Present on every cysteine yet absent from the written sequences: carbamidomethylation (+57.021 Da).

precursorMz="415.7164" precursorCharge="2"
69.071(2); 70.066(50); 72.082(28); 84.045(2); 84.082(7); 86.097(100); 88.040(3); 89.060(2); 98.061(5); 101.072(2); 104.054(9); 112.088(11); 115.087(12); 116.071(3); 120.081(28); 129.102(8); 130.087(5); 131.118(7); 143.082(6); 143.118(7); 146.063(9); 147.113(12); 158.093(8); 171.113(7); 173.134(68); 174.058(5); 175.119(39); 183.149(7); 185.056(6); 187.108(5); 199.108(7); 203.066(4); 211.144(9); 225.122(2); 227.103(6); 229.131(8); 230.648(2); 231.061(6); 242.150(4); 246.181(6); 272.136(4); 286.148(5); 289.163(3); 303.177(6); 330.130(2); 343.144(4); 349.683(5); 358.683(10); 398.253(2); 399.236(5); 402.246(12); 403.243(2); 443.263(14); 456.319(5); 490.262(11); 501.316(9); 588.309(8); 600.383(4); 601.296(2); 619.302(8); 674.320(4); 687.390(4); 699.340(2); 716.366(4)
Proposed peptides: {"DDVVLNR": "90%"}
Modifications: none
Formula: C34H59N11O13
Theoretical neutral mass: 829.4294 Da
Mass error: -13.4 ppm
Intensity explained: 36%
Bond coverage: 5 of 6
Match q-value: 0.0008
Species: Felis catus
Neutral mass: 829.418 Da
Order taken from the database: none
Ions assigned: imm V (72.082) | imm L/I (86.097) | a1 (88.040) | imm R-NH3 (112.088) | y1-NH3 (158.093) | y1 (175.119) | a2 (203.066) | b2 (231.061) | y2-NH3 (272.136) | y2 (289.163) | b3 (330.130) | y3 (402.246) | y4 (501.316) | y5 (600.383)

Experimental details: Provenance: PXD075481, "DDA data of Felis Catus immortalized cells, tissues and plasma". Sample origin: Felis catus. Experimental condition: material: brain tissue; health: healthy. Proteins were proteolysed with trypsin. Instrument: Q Exactive HF; fragmentation: HCD.